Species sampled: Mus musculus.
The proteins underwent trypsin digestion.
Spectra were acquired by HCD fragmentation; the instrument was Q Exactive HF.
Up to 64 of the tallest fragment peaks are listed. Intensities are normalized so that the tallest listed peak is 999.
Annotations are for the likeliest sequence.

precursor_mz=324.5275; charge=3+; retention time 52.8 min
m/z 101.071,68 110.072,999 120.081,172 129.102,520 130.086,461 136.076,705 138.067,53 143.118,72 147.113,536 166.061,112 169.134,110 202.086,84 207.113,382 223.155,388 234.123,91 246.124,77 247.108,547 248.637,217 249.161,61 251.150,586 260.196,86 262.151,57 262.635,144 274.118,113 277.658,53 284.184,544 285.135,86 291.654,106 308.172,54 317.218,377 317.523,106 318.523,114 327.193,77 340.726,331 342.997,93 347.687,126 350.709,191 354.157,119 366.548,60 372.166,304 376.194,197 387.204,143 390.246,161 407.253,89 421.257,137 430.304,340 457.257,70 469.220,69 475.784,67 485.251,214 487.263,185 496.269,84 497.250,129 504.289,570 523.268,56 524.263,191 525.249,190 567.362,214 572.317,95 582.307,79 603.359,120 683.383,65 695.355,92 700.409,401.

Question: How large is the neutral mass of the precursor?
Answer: A neutral mass of 970.561 Da follows from (m/z − 1.00728) × 3.

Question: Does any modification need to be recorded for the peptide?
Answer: No.

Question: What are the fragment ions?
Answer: 101.07 (a1), 110.07 (H immonium), 129.10 (y1-H2O), 130.09 (y1-NH3), 136.08 (Y immonium), 147.11 (y1), 223.16 (LH-CO internal), 251.15 (LH internal), 260.20 (y2), 262.64 (b4-H2O²⁺), 274.12 (b2-H2O), 284.18 (y5²⁺), 308.17 (HIG internal), 317.22 (y3), 318.52 (prec-H2O³⁺), 340.73 (y6²⁺), 347.69 (b6-H2O²⁺), 387.20 (b3-H2O), 421.26 (LHIG internal), 430.30 (y4), 524.26 (b4-H2O), 525.25 (b4-NH3), 567.36 (y5), 695.36 (b6-NH3)

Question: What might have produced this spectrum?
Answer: {"QYLHIGLK": "99%"}

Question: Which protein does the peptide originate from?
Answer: Neuroligin-2 (Nlgn2, Q69ZK9), residues 579 to 586.

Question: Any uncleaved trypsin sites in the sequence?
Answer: No missed cleavages.

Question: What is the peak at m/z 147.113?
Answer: m/z 147.113 corresponds to y1, i.e. the last residue (K), charge 1+.